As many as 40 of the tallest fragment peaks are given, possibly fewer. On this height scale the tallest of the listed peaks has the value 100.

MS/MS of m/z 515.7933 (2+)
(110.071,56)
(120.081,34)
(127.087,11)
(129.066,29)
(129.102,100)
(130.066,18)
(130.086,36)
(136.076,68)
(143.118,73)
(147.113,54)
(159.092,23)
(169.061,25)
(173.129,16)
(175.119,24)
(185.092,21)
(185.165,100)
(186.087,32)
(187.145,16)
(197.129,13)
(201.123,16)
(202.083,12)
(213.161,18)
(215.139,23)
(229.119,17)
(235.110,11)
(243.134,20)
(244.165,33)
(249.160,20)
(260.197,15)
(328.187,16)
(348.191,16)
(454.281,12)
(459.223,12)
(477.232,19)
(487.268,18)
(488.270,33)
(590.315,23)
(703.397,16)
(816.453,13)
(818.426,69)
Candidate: VIDIIENSK - 0.99
Calculated monoisotopic mass: 1029.5706 Da; Mass error: +1.4 ppm; Explained intensity: 41%; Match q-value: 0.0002; Residues whose order the peaks leave open: V1-I2, N7-S8
Ions assigned: y1-H2O 129.102; a2 185.165; y7 818.426; y1 147.113; y1-NH3 130.086; y5 590.315; y4 477.232; b2 213.161; y3 348.191; b3 328.187; y6 703.397; y4-H2O 459.223

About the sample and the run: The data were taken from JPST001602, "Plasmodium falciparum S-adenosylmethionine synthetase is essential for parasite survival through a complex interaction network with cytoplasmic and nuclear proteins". Sample details: organism: Plasmodium falciparum; strain: NF54; extract: streptavidin pull-down of biotinylated proteins; method: nanoLC-MS/MS Orbitrap Exploris 480 DDA positive mode. Digestion was done with trypsin. For these spectra the fragmentation method was HCD.